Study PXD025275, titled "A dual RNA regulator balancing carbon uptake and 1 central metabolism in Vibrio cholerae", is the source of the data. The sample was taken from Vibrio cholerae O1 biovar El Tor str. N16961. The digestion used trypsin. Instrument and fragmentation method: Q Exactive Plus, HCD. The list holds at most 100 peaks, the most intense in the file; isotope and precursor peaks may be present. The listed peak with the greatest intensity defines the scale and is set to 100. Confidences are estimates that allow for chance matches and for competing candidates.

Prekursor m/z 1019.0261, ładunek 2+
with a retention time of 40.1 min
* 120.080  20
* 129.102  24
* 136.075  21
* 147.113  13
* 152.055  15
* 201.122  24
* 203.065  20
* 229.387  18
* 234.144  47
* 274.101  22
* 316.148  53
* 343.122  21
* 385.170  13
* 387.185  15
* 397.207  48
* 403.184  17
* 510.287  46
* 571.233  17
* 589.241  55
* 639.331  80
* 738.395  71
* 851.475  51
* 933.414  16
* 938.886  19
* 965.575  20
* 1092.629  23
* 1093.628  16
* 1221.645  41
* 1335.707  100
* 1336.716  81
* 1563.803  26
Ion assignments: y(1) at 147.113 | y(2) at 234.144 | y(3) at 397.207 | y(4) at 510.287 | y(5) at 639.331 | y(6) at 738.395 | y(7) at 851.475 | y(9) at 1092.629 | y(10) at 1221.645 | y(11) at 1335.707 | y(13) at 1563.803 | b(2) at 203.065 | b(3) at 316.148 | b(4) at 403.184 | b(6) at 589.241 | y(1)-H2O at 129.102 | b(4)-H2O at 385.170 | b(6)-H2O at 571.233 | int LS at 201.122 | int SAD at 274.101 | int DLSA at 387.185 | immonium Y at 136.075 | y(9) iso1 at 1093.628 | y(11) iso1 at 1336.716
Peptide: SDLSADINEQLIVELYSK (confident, 99%)
Mods: none; Source protein: Small ribosomal subunit protein uS4 (rpsD, Q9KP07); Taxon: Vibrio cholerae; Neutral mass: 2036.038 Da; Order taken from the database: S1-D2, Q10-L11